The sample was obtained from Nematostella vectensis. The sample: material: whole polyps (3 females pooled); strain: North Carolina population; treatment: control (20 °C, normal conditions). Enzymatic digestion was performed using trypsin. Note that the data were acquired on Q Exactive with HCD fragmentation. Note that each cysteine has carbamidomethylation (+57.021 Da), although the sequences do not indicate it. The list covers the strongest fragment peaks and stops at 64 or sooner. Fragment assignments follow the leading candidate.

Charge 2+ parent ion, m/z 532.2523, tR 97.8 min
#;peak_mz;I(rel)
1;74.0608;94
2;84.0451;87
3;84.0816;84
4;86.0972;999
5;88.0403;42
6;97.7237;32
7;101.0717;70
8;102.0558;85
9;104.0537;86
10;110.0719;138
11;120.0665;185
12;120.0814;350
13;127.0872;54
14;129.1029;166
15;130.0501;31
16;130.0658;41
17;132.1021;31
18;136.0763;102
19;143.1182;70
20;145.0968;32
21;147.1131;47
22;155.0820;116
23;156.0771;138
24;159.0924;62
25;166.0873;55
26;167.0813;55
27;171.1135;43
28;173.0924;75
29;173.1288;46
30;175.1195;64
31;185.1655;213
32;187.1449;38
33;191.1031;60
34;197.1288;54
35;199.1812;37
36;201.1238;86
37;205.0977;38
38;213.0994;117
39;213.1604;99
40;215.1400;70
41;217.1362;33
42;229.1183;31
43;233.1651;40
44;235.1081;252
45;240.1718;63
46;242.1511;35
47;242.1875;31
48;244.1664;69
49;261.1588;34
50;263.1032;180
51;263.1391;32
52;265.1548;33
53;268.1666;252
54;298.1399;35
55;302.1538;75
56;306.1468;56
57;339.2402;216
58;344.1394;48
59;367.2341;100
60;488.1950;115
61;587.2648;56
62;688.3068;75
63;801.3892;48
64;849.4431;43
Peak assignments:
86.0972,Imm-L/I
120.0814,Imm-F
235.1081,a2+
263.1032,b2+
110.0719,Imm-H
156.0771,y1+
213.0994,y2+
488.1950,y5+
74.0608,Imm-T
201.1238,int. TV
104.0537,Imm-M
688.3068,y7+
215.1400,int. LT
587.2648,y6+
197.1288,int. LT-H2O
344.1394,y3+
801.3892,y8+
173.1288,int. TV-CO
88.0403,a1+
233.1651,int. FL-CO
187.1449,int. LT-CO
261.1588,int. FL
Peptide call: DFLTVGSMGH
Chance of being right: 0.99
Modifications: none; Intensity explained: 50%; Bond coverage: 7 of 9; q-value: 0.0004; Protein match: 2-hydroxyacyl-CoA lyase 2 (NEMVEDRAFT_v1g168076, A7S9N4); Location: 299-308; Species: Nematostella vectensis; Observed mass: 1062.490 Da; Specificity: one end was not made by the enzyme